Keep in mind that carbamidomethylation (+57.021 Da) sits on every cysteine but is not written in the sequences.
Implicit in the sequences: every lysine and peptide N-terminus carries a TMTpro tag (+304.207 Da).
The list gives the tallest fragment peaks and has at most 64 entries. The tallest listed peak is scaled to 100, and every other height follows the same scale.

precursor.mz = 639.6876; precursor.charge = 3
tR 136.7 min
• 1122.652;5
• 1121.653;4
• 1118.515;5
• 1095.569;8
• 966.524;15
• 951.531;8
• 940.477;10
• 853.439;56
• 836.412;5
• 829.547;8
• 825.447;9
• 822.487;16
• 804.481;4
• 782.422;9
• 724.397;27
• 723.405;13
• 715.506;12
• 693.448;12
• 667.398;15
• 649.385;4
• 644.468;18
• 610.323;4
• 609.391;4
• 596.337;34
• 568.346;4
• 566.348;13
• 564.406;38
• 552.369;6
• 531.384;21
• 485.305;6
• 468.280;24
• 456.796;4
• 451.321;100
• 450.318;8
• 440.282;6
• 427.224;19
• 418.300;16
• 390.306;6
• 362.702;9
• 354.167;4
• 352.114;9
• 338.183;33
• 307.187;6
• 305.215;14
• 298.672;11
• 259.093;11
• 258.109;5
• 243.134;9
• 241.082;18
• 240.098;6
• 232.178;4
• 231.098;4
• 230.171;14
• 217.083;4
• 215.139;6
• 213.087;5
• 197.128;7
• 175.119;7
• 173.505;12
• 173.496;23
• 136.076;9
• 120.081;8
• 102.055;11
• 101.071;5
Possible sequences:
  YQQELEEEIK - high
PTMs: only the fixed ones | Formula: C73[13C]14H139N15[15N]4O28 | Precursor error: +1.1 ppm | Matched intensity: 56% | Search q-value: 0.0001 | Order not fixed by the main ion series: none
Assignments: 101.071 is imm Q; 102.055 is imm E; 136.076 is imm Y; 215.139 is internal EL-CO; 231.098 is internal EE-CO; 240.098 is internal QE-H2O; 241.082 is internal EE-H2O; 243.134 is internal EL; 258.109 is internal QE; 259.093 is internal EE; 305.215 is cleaved tag; 440.282 is a1; 451.321 is y1; 468.280 is b1; 564.406 is y2; 568.346 is a2; 596.337 is b2; 693.448 is y3; 724.397 is b3; 804.481 is y4-H2O; 822.487 is y4; 825.447 is a4; 836.412 is b4-NH3; 853.439 is b4; 951.531 is y5; 966.524 is b5; 1095.569 is b6

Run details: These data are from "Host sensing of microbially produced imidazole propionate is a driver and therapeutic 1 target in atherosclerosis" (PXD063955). Organism of origin: Mus musculus. The protein sample was treated with trypsin for digestion. MS2 spectra: HCD, acquired on Orbitrap Fusion.